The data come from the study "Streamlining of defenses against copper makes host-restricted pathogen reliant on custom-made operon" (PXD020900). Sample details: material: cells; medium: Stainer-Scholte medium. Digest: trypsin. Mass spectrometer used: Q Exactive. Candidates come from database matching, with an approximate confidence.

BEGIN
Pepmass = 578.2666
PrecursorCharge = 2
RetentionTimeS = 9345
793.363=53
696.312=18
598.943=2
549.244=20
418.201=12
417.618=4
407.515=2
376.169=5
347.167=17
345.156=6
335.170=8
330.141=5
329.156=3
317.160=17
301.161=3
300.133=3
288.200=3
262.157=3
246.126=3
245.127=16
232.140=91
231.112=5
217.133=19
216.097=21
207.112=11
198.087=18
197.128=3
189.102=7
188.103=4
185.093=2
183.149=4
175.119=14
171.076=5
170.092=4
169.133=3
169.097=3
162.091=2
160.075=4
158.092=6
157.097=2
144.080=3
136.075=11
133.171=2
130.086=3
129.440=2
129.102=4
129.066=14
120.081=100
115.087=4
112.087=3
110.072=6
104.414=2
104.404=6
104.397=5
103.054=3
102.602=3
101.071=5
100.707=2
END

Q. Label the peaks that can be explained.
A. 175.119 -> y1 +R; 232.140 -> y2 +G; 347.167 -> y3 +N[Deamidated]; 418.201 -> y4 +A; 549.244 -> y5 +M; 696.312 -> y6 +F; 793.363 -> y7 +P; 129.066 -> b2 +AG; 216.097 -> b3 +S; 158.092 -> y1-NH3; 329.156 -> y3-H2O; 330.141 -> y3-NH3; 198.087 -> b3-H2O; 345.156 -> b4-H2O; 101.071 -> a2; 188.103 -> a3; 217.133 -> int FP-CO; 245.127 -> int FP; 376.169 -> int PFM; 112.087 -> immonium R-NH3; 120.081 -> immonium F

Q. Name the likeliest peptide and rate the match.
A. AGSFPFMAN[Deamidated]GR
Conf.: 0.99
Could also be: n/a

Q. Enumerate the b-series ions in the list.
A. b2 and b3.